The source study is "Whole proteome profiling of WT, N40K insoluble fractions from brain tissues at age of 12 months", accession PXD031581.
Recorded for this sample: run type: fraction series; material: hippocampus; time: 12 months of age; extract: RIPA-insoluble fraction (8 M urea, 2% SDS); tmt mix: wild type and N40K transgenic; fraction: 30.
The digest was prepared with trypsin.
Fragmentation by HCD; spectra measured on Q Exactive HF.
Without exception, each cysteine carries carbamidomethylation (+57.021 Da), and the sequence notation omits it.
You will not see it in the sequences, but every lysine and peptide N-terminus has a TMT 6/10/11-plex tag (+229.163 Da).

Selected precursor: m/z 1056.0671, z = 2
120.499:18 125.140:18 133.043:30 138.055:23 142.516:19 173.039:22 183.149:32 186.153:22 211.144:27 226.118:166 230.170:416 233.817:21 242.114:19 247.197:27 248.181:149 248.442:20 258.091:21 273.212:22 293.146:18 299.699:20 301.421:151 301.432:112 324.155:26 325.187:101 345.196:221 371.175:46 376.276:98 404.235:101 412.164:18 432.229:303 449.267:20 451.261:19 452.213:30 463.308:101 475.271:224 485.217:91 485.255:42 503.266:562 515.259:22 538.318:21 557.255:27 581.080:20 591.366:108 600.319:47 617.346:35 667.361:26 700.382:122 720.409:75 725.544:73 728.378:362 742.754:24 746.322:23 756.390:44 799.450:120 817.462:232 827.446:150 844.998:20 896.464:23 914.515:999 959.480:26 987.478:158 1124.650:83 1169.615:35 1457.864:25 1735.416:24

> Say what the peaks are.
y1 376.276
y2 463.308
y3 591.366
y4 720.409
y5 817.462
y6 914.515
y8 1124.650
b1 345.196
b2 432.229
b3 503.266
b4 600.319
b5 728.378
b6 827.446
b7 987.478
y5-H2O 799.450
b3-H2O 485.255
a2 404.235
a3 475.271
a5 700.382
a7 959.480
PI-CO internal 183.149
PI internal 211.144
PQ internal 226.118
CP internal 258.091
PPE internal 324.155
PQV internal 325.187
CPI internal 371.175
PPEQ internal 452.213
PQVC internal 485.217
imm. C(cam) 133.043
tag ion 230.170

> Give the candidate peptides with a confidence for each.
1. DSAPQVCPIPPEQSK [confident, 99%]

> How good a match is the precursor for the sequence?
The m/z calculates to 1056.0640, so the error is +2.9 ppm.

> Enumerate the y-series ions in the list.
y1, y2, y3, y4, y5, y6 and y8.

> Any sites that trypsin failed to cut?
The peptide contains none.